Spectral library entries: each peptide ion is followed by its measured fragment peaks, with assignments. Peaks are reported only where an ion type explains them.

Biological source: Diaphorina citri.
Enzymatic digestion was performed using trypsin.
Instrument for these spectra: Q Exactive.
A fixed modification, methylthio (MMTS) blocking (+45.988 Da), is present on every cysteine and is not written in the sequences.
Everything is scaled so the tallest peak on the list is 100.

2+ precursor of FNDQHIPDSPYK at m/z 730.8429
110.07 : 49 [immonium H]
120.08 : 67 [immonium F]
129.10 : 49 [y1-H2O]
130.09 : 40 [y1-NH3]
136.08 : 45 [immonium Y]
147.11 : 55 [y1]
245.09 : 17 [b2-NH3]
310.17 : 14 [y2]
377.15 : 15 [b3]
381.15 : 17 [int(DQH)]
407.23 : 37 [y3]
494.26 : 35 [y4]
614.27 : 24 [a5]
642.26 : 42 [b5]
706.34 : 100 [y6]
755.34 : 66 [b6]
819.42 : 27 [y7]
956.47 : 26 [y8]
Chance of being right: 99%

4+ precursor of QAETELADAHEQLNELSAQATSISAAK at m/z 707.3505
200.10 : 47 [b2]
200.14 : 11 [y2-H2O]
201.12 : 12 [y2-NH3]
218.15 : 14 [y2]
226.08 : 12 [int(NE-H2O)]
244.09 : 16 [int(NE)]
289.19 : 21 [y3]
311.14 : 16 [b3-H2O]
329.14 : 21 [b3]
376.22 : 53 [y4]
413.17 : 20 [b4-NH3]
429.74 : 22 [y9-H2O++]
489.30 : 21 [y5]
542.21 : 12 [b5-NH3]
576.33 : 34 [y6]
589.26 : 13 [b11-H2O++]
653.29 : 22 [b12-H2O++]
654.30 : 27 [b6-H2O]
662.30 : 27 [b12++]
677.39 : 80 [y7]
710.33 : 27 [b13-NH3++]
730.41 : 12 [y8-H2O]
748.42 : 100 [y8]
775.86 : 12 [b14++]
831.37 : 51 [b15-H2O++]
831.87 : 60 [b15-NH3++]
840.38 : 26 [b15++]
859.45 : 33 [y9-NH3]
876.48 : 54 [y9]
947.51 : 16 [y10]
1034.55 : 42 [y11]
Chance of being right: 99%

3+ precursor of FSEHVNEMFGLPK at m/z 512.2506
110.07 : 19 [immonium H]
120.08 : 100 [immonium F]
129.10 : 17 [y1-H2O]
130.09 : 4 [y1-NH3]
147.11 : 11 [y1]
205.10 : 1 [int(FG)]
207.11 : 5 [a2]
226.15 : 9 [y2-H2O]
235.11 : 1 [b2]
237.13 : 3 [int(HV)]
244.09 : 1 [int(NE)]
244.17 : 42 [y2]
249.10 : 3 [int(EH-H2O)]
267.11 : 3 [int(EH)]
336.13 : 3 [int(SEH-H2O)]
354.14 : 7 [int(SEH)]
357.25 : 1 [y3]
366.18 : 1 [int(EHV)]
414.27 : 5 [y4]
453.21 : 2 [int(SEHV)]
473.21 : 2 [a4]
501.21 : 2 [b4]
561.34 : 6 [y5]
600.28 : 2 [b5]
697.29 : 2 [b6-NH3]
714.32 : 1 [b6]
843.36 : 4 [b7]
935.46 : 1 [y8]
Chance of being right: 99%